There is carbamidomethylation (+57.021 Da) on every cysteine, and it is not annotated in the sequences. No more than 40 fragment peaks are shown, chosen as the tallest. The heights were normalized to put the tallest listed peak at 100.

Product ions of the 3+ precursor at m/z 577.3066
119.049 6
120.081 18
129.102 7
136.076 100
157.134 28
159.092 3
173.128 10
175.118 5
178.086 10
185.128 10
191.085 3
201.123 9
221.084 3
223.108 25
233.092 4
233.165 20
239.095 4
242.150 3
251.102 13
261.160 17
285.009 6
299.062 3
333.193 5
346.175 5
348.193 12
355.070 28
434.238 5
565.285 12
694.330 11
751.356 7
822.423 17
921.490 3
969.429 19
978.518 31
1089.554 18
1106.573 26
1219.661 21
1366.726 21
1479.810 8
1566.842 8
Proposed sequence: YSIFIQGVKEFGWR (prob. 99%)
Mass error: -0.5 ppm
Intensity explained: 75%
Backbone bonds with an ion: 11 of 13
From protein: Putative CRISPR-associated protein Cas7 (cas7-2, A0A060HTS9)
Protein's organism: Nitrososphaera viennensis
Neutral mass: 1728.898 Da
Stretches of unproven order: F11-W13
What each peak is:
- immonium F, 120.081
- immonium Y, 136.076
- immonium W, 159.092
- internal SI-CO, 173.128
- y1, 175.118
- internal SI, 201.123
- a2, 223.108
- b2-H2O, 233.092
- internal IF-CO, 233.165
- internal IQ, 242.150
- b2, 251.102
- internal IF, 261.160
- b3-H2O, 346.175
- internal SIF, 348.193
- y4, 565.285
- y5, 694.330
- y6, 822.423
- y7, 921.490
- y8, 978.518
- y9-NH3, 1089.554
- y9, 1106.573
- y10, 1219.661
- y11, 1366.726
- y12, 1479.810
- y13, 1566.842

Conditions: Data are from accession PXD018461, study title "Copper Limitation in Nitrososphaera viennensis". The sample comes from Nitrososphaera viennensis EN76. The sample: strain: EN76; material: cells; treatment: copper limitation (TETA chelator); time: 13 days; extract: TRIzol protein extract. The proteins had been digested by trypsin. Spectra from Q Exactive Plus. Processing: isotope clusters collapsed and converted to charge 1; other peaks left as measured.